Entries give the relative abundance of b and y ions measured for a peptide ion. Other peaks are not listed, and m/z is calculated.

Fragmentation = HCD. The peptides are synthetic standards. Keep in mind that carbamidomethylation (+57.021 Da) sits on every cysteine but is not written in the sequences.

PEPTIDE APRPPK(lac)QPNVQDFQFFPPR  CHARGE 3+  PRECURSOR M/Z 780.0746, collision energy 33
mz 847.4785 abund 100 (b7)
mz 369.2245 abund 95 (y3)
mz 1181.5739 abund 58 (y9)
mz 1053.5153 abund 44 (y8)
mz 938.4883 abund 42 (y7)
mz 175.1190 abund 38 (y1)
mz 663.3613 abund 34 (y5)
mz 719.4199 abund 34 (b6)
mz 516.2929 abund 31 (y4)
mz 1058.5741 abund 26 (b9)
mz 325.1983 abund 23 (b3)
mz 424.2429 abund 22 (b7++)
mz 1491.7379 abund 22 (y12)
mz 791.4199 abund 21 (y6)
mz 1280.6422 abund 17 (y10)
mz 579.3250 abund 14 (b10++)
mz 360.2136 abund 12 (b6++)
mz 774.4019 abund 12 (b13++)
mz 1157.6426 abund 11 (b10)
mz 529.7907 abund 10 (b9++)
mz 272.1717 abund 10 (y2)
mz 1400.7280 abund 8 (b12)
mz 1394.6852 abund 6 (y11)
mz 700.8677 abund 5 (b12++)
mz 169.0972 abund 5 (b2)
mz 746.3726 abund 4 (y12++)
mz 1085.5632 abund 4 (y17++)
mz 911.9654 abund 3 (b15++)
mz 1007.5127 abund 3 (y16++)

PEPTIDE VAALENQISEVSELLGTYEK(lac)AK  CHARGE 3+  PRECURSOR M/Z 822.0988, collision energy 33
mz 147.1128 abund 100 (y1)
mz 868.4411 abund 96 (y7)
mz 839.4622 abund 51 (b8)
mz 981.5251 abund 46 (y8)
mz 242.1499 abund 46 (b3)
mz 726.3781 abund 30 (b7)
mz 547.3086 abund 23 (y4)
mz 418.2660 abund 23 (y3)
mz 926.4942 abund 23 (b9)
mz 218.1499 abund 22 (y2)
mz 710.3719 abund 18 (y5)
mz 171.1128 abund 16 (b2)
mz 1094.6093 abund 14 (y9)

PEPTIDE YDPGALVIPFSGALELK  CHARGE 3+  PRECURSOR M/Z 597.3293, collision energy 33
mz 961.5353 abund 100 (y9)
mz 717.4141 abund 51 (y7)
mz 716.3614 abund 50 (b7)
mz 617.2930 abund 35 (b6)
mz 481.2713 abund 30 (y9++)
mz 864.4825 abund 29 (y8)
mz 630.3821 abund 16 (y6)
mz 260.1969 abund 13 (y2)
mz 504.2089 abund 9 (b5)
mz 147.1128 abund 9 (y1)
mz 279.0975 abund 8 (b2)
mz 829.4454 abund 7 (b8)
mz 502.3235 abund 6 (y4)
mz 389.2395 abund 6 (y3)
mz 1074.6194 abund 4 (y10)
mz 573.3607 abund 4 (y5)

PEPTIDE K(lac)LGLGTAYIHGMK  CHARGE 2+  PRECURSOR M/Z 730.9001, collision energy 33
mz 1147.5929 abund 100 (y11)
mz 371.2289 abund 83 (b3)
mz 977.4873 abund 74 (y9)
mz 472.2337 abund 60 (y4)
mz 314.2074 abund 41 (b2)
mz 920.4658 abund 40 (y8)
mz 147.1128 abund 30 (y1)
mz 819.4182 abund 18 (y7)
mz 1260.6769 abund 18 (y12)
mz 484.3130 abund 17 (b4)
mz 335.1747 abund 16 (y3)
mz 585.3177 abund 16 (y5)
mz 748.3810 abund 15 (y6)
mz 1090.5714 abund 13 (y10)
mz 278.1533 abund 9 (y2)
mz 489.2473 abund 5 (y9++)

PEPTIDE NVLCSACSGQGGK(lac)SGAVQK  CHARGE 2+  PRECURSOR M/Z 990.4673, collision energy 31
mz 214.1186 abund 100 (b2)
mz 903.4894 abund 47 (y9)
mz 327.2027 abund 45 (b3)
mz 589.3304 abund 40 (y6)
mz 1175.6014 abund 35 (y12)
mz 275.1714 abund 31 (y2)
mz 1088.5695 abund 31 (y11)
mz 502.2984 abund 30 (y5)
mz 374.2398 abund 14 (y3)
mz 147.1128 abund 13 (y1)
mz 846.4680 abund 11 (y8)
mz 445.2769 abund 9 (y4)
mz 1031.5480 abund 5 (y10)
mz 789.4465 abund 4 (y7)
mz 1191.4882 abund 1 (b12)
mz 574.2654 abund 1 (b5)
mz 805.3331 abund 1 (b7)
mz 1077.4452 abund 1 (b10)
mz 645.3025 abund 1 (b6)
mz 1606.6948 abund 1 (b16)
mz 487.2333 abund 1 (b4)

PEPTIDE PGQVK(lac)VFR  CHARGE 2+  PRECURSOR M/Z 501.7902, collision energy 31
mz 905.5203 abund 100 (y7)
mz 175.1190 abund 83 (y1)
mz 621.3719 abund 77 (y4)
mz 720.4403 abund 67 (y5)
mz 283.1401 abund 65 (b3)
mz 155.0815 abund 50 (b2)
mz 848.4988 abund 41 (y6)
mz 322.1874 abund 30 (y2)
mz 382.2085 abund 22 (b4)
mz 421.2558 abund 17 (y3)
mz 582.3246 abund 4 (b5)
mz 828.4614 abund 2 (b7)
mz 360.7238 abund 2 (y5++)
mz 424.7531 abund 2 (y6++)
mz 291.6659 abund 1 (b5++)
mz 681.3930 abund 1 (b6)

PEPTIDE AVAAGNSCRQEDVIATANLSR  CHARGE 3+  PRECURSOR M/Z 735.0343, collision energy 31
mz 171.1128 abund 100 (b2)
mz 732.3999 abund 73 (y7)
mz 1016.9951 abund 71 (y19++)
mz 242.1499 abund 53 (b3)
mz 945.9579 abund 52 (y17++)
mz 981.4765 abund 48 (y18++)
mz 845.4839 abund 41 (y8)
mz 661.3628 abund 39 (y6)
mz 560.3151 abund 28 (y5)
mz 175.1190 abund 26 (y1)
mz 630.2753 abund 23 (b12++)
mz 262.1510 abund 13 (y2)
mz 917.4472 abund 13 (y16++)
mz 489.2780 abund 11 (y4)
mz 944.5524 abund 11 (y9)
mz 1358.6117 abund 11 (b13)
mz 860.4258 abund 9 (y15++)
mz 571.2834 abund 9 (b7)
mz 1259.5433 abund 8 (b12)
mz 313.1870 abund 7 (b4)
mz 375.2350 abund 5 (y3)
mz 816.9097 abund 5 (y14++)
mz 1066.5293 abund 5 (y20++)
mz 1188.6219 abund 4 (y11)
mz 887.4152 abund 4 (b9)
mz 572.7618 abund 4 (b11++)
mz 370.2085 abund 3 (b5)
mz 679.8095 abund 3 (b13++)
mz 1144.5164 abund 2 (b11)
mz 771.8701 abund 2 (b15++)
mz 914.9340 abund 2 (b18++)
mz 1015.4738 abund 2 (b10)
mz 423.2456 abund 2 (y8++)
mz 1014.9920 abund 1 (b20++)
mz 857.9125 abund 1 (b17++)
mz 530.2933 abund 1 (y10++)
mz 736.8944 abund 1 (y13++)
mz 971.4760 abund 1 (b19++)
mz 1471.6958 abund 1 (b14)
mz 1542.7329 abund 1 (b15)
mz 331.1850 abund 1 (y6++)
mz 594.8146 abund 1 (y11++)

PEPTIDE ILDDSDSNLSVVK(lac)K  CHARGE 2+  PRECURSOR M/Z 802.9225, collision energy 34
mz 147.1128 abund 100 (y1)
mz 1378.6697 abund 64 (y12)
mz 347.2289 abund 60 (y2)
mz 227.1754 abund 35 (b2)
mz 632.3978 abund 34 (y5)
mz 446.2973 abund 27 (y3)
mz 1148.6157 abund 26 (y10)
mz 1263.6427 abund 24 (y11)
mz 1061.5837 abund 21 (y9)
mz 545.3657 abund 18 (y4)
mz 946.5568 abund 15 (y8)

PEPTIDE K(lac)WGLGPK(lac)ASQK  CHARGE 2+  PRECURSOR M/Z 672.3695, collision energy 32
mz 957.5364 abund 100 (y9)
mz 787.4308 abund 59 (y7)
mz 444.2242 abund 43 (b3)
mz 387.2027 abund 42 (b2)
mz 433.2405 abund 21 (y4)
mz 1143.6157 abund 18 (y10)
mz 147.1128 abund 18 (y1)
mz 362.2034 abund 17 (y3)
mz 730.4094 abund 16 (y6)
mz 900.5149 abund 13 (y8)
mz 557.3082 abund 10 (b4)
mz 614.3297 abund 8 (b5)
mz 456.2529 abund 4 (b7++)
mz 633.3566 abund 3 (y5)
mz 356.1949 abund 2 (b6++)
mz 394.2191 abund 2 (y7++)
mz 982.5356 abund 2 (b8)
mz 711.3824 abund 2 (b6)
mz 275.1714 abund 1 (y2)
mz 317.1819 abund 1 (y5++)
mz 535.2875 abund 1 (b9++)
mz 450.7611 abund 1 (y8++)
mz 1069.5676 abund 1 (b9)

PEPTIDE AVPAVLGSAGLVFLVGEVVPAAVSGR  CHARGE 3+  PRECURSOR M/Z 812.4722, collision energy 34
mz 339.2027 abund 100 (b4)
mz 438.2711 abund 83 (b5)
mz 175.1190 abund 52 (y1)
mz 551.3552 abund 48 (b6)
mz 936.5513 abund 46 (b11)
mz 823.4672 abund 32 (b10)
mz 329.1876 abund 26 (y7++)
mz 695.4086 abund 26 (b8)
mz 171.1128 abund 17 (b2)
mz 1035.6198 abund 11 (b12)
mz 766.4457 abund 10 (b9)
mz 489.2780 abund 6 (y5)
mz 657.3679 abund 6 (y7)

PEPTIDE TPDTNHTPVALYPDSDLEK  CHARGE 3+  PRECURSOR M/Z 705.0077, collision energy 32
mz 803.3781 abund 100 (y7)
mz 966.4415 abund 60 (y8)
mz 402.1927 abund 43 (y7++)
mz 963.4531 abund 40 (b9)
mz 147.1128 abund 35 (y1)
mz 517.7487 abund 27 (b10++)
mz 591.2985 abund 21 (y5)
mz 1034.4901 abund 21 (b10)
mz 1147.5742 abund 20 (b11)
mz 199.1077 abund 19 (b2)
mz 666.2842 abund 16 (b6)
mz 482.2302 abund 16 (b9++)
mz 276.1554 abund 15 (y2)
mz 384.1696 abund 14 (b7++)
mz 655.8224 abund 13 (b12++)
mz 767.3318 abund 11 (b7)
mz 314.1347 abund 11 (b3)
mz 805.3783 abund 10 (b15++)
mz 389.2395 abund 10 (y3)
mz 1150.5626 abund 10 (y10)
mz 864.3846 abund 7 (b8)
mz 529.2253 abund 6 (b5)
mz 333.6457 abund 6 (b6++)
mz 574.2908 abund 5 (b11++)
mz 1310.6376 abund 4 (b12)
mz 504.2664 abund 4 (y4)
mz 353.6663 abund 4 (y6++)
mz 1079.5255 abund 2 (y9)
mz 1249.6311 abund 2 (y11)
mz 483.7244 abund 2 (y8++)
mz 673.8455 abund 1 (y12++)
mz 792.8989 abund 1 (y14++)

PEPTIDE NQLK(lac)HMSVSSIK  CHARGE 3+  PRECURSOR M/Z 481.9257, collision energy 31
mz 544.7921 abund 100 (y9++)
mz 147.1128 abund 66 (y1)
mz 601.3341 abund 62 (y10++)
mz 444.7340 abund 50 (y8++)
mz 620.3614 abund 49 (y6)
mz 434.2609 abund 42 (y4)
mz 751.4019 abund 39 (y7)
mz 243.1088 abund 39 (b2)
mz 888.4608 abund 36 (y8)
mz 533.3293 abund 25 (y5)
mz 260.1969 abund 13 (y2)
mz 356.1928 abund 12 (b3)
mz 347.2289 abund 10 (y3)
mz 693.3679 abund 7 (b5)
mz 1088.5769 abund 6 (y9)
mz 665.3634 abund 5 (y11++)
mz 347.1876 abund 5 (b5++)
mz 217.6341 abund 3 (y4++)
mz 376.2046 abund 2 (y7++)
mz 267.1683 abund 2 (y5++)
mz 556.3090 abund 2 (b4)
mz 824.4083 abund 2 (b6)
mz 310.6843 abund 1 (y6++)
mz 1097.5408 abund 1 (b9)
mz 649.3321 abund 1 (b11++)
mz 911.4404 abund 1 (b7)
mz 549.2740 abund 1 (b9++)
mz 592.7900 abund 1 (b10++)
mz 1010.5088 abund 1 (b8)
mz 505.7580 abund 1 (b8++)
mz 1184.5729 abund 1 (b10)